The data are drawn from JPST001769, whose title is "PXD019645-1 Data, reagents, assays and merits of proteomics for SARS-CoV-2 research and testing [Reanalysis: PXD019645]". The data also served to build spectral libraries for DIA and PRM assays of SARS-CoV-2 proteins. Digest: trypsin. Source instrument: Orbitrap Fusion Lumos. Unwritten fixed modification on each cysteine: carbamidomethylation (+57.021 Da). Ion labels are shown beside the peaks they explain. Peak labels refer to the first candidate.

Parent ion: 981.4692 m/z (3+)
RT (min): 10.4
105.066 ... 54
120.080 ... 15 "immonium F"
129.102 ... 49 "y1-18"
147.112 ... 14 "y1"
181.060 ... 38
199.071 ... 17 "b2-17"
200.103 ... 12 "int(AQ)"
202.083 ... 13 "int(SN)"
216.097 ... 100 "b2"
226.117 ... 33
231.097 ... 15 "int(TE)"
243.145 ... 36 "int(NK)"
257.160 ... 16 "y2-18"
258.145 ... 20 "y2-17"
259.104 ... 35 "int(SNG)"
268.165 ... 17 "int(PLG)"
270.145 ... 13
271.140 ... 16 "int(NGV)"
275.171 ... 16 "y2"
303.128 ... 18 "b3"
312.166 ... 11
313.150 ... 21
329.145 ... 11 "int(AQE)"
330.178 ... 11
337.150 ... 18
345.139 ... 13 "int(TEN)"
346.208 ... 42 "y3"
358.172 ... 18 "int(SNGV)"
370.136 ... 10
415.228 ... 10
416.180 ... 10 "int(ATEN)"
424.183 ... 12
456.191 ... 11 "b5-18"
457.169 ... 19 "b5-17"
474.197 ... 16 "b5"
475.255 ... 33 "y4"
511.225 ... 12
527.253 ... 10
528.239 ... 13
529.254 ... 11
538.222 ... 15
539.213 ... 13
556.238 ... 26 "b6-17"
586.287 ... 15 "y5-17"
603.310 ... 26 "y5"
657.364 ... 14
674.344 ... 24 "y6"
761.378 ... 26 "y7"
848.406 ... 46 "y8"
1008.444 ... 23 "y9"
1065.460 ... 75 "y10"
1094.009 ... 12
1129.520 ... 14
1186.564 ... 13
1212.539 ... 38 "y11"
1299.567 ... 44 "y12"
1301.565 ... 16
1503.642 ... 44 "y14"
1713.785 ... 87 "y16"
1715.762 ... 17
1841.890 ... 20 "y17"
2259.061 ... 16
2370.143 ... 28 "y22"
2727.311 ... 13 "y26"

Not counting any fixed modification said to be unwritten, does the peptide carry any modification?
No, none to report.

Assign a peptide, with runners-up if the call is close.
{"SQSNGVLATENKPLGFSFGCSSAQEAQK": 0.99}